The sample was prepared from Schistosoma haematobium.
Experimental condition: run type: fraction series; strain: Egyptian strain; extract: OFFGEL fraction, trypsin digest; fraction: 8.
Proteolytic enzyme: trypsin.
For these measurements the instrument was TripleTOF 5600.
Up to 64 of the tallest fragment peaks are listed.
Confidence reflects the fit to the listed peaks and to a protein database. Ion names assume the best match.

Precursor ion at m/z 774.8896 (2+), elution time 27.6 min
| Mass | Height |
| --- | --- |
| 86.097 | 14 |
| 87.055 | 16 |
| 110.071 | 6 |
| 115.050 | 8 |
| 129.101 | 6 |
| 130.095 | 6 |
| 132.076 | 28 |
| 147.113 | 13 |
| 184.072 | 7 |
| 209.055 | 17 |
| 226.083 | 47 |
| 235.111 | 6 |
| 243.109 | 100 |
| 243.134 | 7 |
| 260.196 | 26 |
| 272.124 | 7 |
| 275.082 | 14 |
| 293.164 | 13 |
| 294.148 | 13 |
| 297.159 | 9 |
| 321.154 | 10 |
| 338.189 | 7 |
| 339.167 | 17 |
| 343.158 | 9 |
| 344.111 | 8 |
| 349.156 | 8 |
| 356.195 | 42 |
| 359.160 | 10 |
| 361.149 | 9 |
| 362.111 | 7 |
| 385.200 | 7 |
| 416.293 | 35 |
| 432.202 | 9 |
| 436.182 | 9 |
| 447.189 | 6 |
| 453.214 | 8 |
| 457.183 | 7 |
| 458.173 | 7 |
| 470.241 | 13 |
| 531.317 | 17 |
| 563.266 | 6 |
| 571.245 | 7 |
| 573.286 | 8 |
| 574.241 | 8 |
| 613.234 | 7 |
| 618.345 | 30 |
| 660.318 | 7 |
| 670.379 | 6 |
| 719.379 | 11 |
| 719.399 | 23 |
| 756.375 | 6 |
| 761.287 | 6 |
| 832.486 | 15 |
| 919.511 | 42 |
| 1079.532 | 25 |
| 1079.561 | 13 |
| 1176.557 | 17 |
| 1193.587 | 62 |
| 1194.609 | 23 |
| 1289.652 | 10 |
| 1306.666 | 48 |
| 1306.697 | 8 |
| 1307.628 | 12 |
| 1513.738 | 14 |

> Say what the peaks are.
{"147.113": "y1", "260.196": "y2", "416.293": "y4", "531.317": "y5", "618.345": "y6", "719.399": "y7", "832.486": "y8", "919.511": "y9", "1079.532": "y10", "1193.587": "y11", "1306.666": "y12", "243.109": "b2", "356.195": "b3", "470.241": "b4", "1176.557": "y11-17", "1289.652": "y12-17", "226.083": "b2-17", "338.189": "b3-18", "339.167": "b3-17", "453.214": "b4-17", "613.234": "b5-17", "87.055": "a1", "272.124": "int(DGV)", "275.082": "int(NC[+57.0215])", "359.160": "int(SDGV)", "362.111": "int(NC[+57.0215]S)", "86.097": "immonium L/I"}

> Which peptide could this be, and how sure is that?
1. NQLNC[+57.0215]SLTSDGVLK, 0.99

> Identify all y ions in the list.
y1, y2, y4, y5, y6, y7, y8, y9, y10, y11 and y12.

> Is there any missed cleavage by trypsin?
The peptide contains none.

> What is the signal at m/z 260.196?
The ion y2 accounts for m/z 260.196: the last 2 residues (LK), charge 1+.